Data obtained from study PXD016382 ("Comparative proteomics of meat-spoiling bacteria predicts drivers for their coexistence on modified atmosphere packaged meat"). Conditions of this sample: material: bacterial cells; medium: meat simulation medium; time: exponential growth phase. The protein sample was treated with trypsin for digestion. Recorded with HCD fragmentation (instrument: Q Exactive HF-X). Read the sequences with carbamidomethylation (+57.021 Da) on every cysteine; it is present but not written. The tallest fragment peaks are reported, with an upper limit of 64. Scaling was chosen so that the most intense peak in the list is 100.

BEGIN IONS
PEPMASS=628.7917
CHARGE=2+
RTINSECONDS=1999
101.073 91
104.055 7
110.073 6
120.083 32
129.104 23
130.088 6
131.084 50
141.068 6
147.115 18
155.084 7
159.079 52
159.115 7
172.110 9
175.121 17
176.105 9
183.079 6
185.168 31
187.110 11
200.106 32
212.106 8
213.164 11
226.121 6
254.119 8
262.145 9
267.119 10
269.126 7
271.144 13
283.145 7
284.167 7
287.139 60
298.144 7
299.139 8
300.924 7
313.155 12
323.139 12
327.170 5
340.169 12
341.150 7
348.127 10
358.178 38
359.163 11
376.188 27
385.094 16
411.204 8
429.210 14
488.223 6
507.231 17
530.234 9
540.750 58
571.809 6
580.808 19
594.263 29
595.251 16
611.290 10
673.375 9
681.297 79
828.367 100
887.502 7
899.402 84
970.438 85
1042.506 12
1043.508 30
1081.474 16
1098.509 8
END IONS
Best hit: SAQAAFSSMNDK (confidence 99%)
Mods: none
Formula: C51H81N15O20S
Theoretical neutral mass: 1255.5503 Da
Precursor mass error: +14.7 ppm
Explained intensity: 73%
Cleavages seen: 10 of 11
Neutral mass: 1255.569 Da
Annotated peaks: {"y1 +K": 147.115, "y2 +D": 262.145, "y3 +N": 376.188, "y4 +M": 507.231, "y5 +S": 594.263, "y6 +S": 681.297, "y6(2+)": 341.150, "y7 +F": 828.367, "y8 +A": 899.402, "y9 +A": 970.438, "y10 +Q": 1098.509, "b2 +SA": 159.079, "b3 +Q": 287.139, "b4 +A": 358.178, "y1-H2O": 129.104, "y1-NH3": 130.088, "y3-NH3": 359.163, "y10-NH3": 1081.474, "y10-H2O(2+)": 540.750, "b2-H2O": 141.068, "b3-H2O": 269.126, "b4-H2O": 340.169, "b5-H2O": 411.204, "a2": 131.084, "int AQ-CO": 172.110, "int AQ": 200.106, "int AQA": 271.144, "imm Q": 101.073, "imm M": 104.055, "imm F": 120.083}